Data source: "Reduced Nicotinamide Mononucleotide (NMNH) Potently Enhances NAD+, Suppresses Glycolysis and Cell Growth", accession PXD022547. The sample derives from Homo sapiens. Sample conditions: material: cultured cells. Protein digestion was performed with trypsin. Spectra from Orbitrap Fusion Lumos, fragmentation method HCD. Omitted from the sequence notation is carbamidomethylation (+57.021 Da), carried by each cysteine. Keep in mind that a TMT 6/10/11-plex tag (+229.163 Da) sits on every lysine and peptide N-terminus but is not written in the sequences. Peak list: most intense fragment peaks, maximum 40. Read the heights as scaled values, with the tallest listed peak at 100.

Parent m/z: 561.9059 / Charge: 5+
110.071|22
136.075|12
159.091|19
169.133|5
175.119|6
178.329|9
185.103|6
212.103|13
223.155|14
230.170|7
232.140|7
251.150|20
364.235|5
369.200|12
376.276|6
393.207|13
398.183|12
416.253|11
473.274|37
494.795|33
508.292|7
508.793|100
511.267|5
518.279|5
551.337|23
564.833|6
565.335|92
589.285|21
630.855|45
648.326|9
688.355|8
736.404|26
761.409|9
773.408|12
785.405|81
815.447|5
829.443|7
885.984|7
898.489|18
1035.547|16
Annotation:
| m/z | ion |
|---|---|
| 175.119 | y1 |
| 232.140 | y2 |
| 369.200 | y3 |
| 185.103 | y3++ |
| 589.285 | y5 |
| 688.355 | y6 |
| 785.405 | y7 |
| 393.207 | y7++ |
| 898.489 | y8 |
| 1035.547 | y9 |
| 518.279 | y9++ |
| 773.408 | y13++ |
| 416.253 | b3++ |
| 473.274 | b4++ |
| 508.793 | b5++ |
| 565.335 | b6++ |
| 630.855 | b7++ |
| 736.404 | b9++ |
| 829.443 | b10++ |
| 885.984 | b11++ |
| 212.103 | int(PN) |
| 223.155 | int(LH-CO) |
| 251.150 | int(LH) |
| 364.235 | int(LHL) |
| 398.183 | int(PNW) |
| 511.267 | int(PNWL) |
| 648.326 | int(PNWLH) |
| 761.409 | int(PNWLHL) |
| 110.071 | immonium H |
| 136.075 | immonium Y |
| 159.091 | immonium W |
| 230.170 | tag ion |
Peptide call: DKENALMPNWLHLPVGYHGR
Certainty: near certain, 99%
Precursor mass error: -0.7 ppm | Bond coverage: 15 of 19 | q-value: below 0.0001 | Protein: Fumarylacetoacetase (FAH, P16930) | Position in protein: 143-162 | Organism: Homo sapiens | Precursor neutral mass: 2804.493 Da